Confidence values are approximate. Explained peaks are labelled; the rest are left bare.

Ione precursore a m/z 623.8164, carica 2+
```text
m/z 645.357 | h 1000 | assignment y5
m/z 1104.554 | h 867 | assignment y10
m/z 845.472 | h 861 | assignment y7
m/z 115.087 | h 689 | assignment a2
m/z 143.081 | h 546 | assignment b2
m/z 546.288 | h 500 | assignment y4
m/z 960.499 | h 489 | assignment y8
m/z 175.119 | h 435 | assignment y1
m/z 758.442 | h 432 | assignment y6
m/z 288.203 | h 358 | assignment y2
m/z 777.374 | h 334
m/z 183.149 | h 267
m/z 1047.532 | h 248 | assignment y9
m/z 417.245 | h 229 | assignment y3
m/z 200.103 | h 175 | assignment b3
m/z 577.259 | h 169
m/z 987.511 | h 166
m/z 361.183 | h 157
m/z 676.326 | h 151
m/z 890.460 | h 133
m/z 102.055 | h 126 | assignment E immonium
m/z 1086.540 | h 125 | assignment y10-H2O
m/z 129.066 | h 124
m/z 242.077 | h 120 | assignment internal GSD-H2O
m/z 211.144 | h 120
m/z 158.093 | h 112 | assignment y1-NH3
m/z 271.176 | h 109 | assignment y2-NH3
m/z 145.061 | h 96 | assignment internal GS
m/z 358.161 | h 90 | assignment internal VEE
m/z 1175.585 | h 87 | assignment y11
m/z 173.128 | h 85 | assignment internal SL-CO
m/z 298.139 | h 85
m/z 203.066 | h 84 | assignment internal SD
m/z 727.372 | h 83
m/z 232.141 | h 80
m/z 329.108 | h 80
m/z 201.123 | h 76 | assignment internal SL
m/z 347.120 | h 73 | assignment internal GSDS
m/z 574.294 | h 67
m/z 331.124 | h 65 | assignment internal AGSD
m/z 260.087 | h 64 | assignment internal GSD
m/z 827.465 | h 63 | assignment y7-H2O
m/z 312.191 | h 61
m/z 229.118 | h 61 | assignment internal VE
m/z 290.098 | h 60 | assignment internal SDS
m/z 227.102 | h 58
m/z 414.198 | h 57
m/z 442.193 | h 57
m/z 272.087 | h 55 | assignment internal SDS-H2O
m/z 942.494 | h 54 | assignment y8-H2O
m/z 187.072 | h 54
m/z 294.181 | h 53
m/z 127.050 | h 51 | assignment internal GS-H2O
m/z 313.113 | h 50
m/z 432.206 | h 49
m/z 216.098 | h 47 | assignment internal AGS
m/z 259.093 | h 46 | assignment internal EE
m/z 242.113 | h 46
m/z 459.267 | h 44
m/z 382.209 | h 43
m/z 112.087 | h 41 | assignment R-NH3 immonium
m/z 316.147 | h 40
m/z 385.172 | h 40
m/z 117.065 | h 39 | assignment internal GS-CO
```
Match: AAGSDSLVEELR
Match probability: 99%
Modified residues: none
Monoisotopic mass: 1245.6201 Da
Error: -1.5 ppm
Bond coverage: 11 of 11
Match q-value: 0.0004
Measured neutral mass: 1245.618 Da
Residues the ladder does not order: none
Probable second peptide in the scan: AGEPLTVTDEGR, charge 2, m/z 622.81; its peaks: b2 = 129.066, y2 = 232.141, y3 = 361.183, y5 = 577.259, y6 = 676.326, y7 = 777.374, y8 = 890.460, y9 = 987.511

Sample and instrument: The sample derives from Haloferax volcanii. The study maps the protein-protein interaction network of archaeal translation initiation factors and RNA polymerase subunits in Haloferax volcanii. N-terminally His6-tagged baits were overproduced in deletion or wild-type strains, affinity isolated under high salt, and co-isolated proteins identified by LC-MS/MS, with DHFR-overproducing and empty-vector strains as negative controls, in three biological replicates. Sample details: material: cytoplasmic extract, nickel affinity eluate; extract: His6-tag co-affinity isolation, tryptic digest. Proteins were cut into peptides with trypsin. Acquisition: HCD on LTQ Orbitrap Velos.